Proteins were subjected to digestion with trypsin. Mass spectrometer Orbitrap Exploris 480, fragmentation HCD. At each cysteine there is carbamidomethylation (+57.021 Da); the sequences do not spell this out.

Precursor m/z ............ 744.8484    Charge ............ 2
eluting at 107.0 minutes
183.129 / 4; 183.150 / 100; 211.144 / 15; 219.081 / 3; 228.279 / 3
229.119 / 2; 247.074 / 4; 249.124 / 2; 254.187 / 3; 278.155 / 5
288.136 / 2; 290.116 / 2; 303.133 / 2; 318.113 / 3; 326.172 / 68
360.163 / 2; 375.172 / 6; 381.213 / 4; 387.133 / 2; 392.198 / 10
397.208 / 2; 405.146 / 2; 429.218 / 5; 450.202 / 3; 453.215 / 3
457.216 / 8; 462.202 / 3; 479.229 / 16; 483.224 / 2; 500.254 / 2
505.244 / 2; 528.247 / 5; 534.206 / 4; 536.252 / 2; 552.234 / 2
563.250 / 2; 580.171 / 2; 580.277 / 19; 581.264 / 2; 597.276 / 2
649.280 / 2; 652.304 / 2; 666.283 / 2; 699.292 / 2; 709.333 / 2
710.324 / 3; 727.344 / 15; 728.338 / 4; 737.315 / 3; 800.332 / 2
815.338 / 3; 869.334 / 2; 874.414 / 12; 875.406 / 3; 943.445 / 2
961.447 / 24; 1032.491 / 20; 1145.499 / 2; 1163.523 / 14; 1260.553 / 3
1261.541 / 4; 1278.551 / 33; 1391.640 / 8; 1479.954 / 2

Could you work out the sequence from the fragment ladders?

The precursor appears at m/z 744.8484 with charge 2+; its neutral mass is 1487.682 Da.

Series: y; read from: C-terminus; start: water plus a proton (19.018):
y2 278.155: +259.137 = a gap that fits K + M (order open)
y3 392.198: +114.043 = N
y4 479.229: +87.031 = S
y5 580.277: +101.048 = T
y6 727.344: +147.067 = F
y7 874.414: +147.070 = F
y8 961.447: +87.033 = S
y9 1032.491: +71.044 = A
y10 1163.523: +131.032 = M
y11 1278.551: +115.028 = D
y12 1391.640: +113.089 = L/I
From the last y ion to the whole peptide (MH+): 97.05 = P

b series, read from the N-terminus, starting from a proton (1.007):
b2 211.144: +210.137 = a gap that fits L/I + P (order open)
b3 326.172: +115.028 = D
b4 457.216: +131.044 = M
b5 528.247: +71.031 = A

The steps fix PLDMASFFTSN[259.137], where a mass stands for residues that they leave open. Read L as L or I.

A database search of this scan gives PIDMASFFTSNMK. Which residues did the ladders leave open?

- MK: calculated 259.135, observed 259.137
Whole peptide: calculated 1487.679 Da, measured 1487.682.

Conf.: almost certain, 99%
Annotated peaks:
183.150 → a2
211.144 → b2
219.081 → DM-CO internal
229.119 → ID internal
247.074 → DM internal
249.124 → FT internal
278.155 → y2
290.116 → MAS internal
303.133 → TSN internal
318.113 → DMA internal
326.172 → b3
375.172 → y3-NH3
392.198 → y3
405.146 → DMAS internal
429.218 → a4
450.202 → FTSN internal
453.215 → ASFF internal
457.216 → b4
462.202 → y4-NH3
479.229 → y4
483.224 → SFFT internal
500.254 → a5
528.247 → b5
563.250 → y5-NH3
580.277 → y5
597.276 → b6-H2O
709.333 → y6-H2O
710.324 → y6-NH3
727.344 → y6
874.414 → y7
943.445 → y8-H2O
961.447 → y8
1032.491 → y9
1163.523 → y10
1278.551 → y11
1391.640 → y12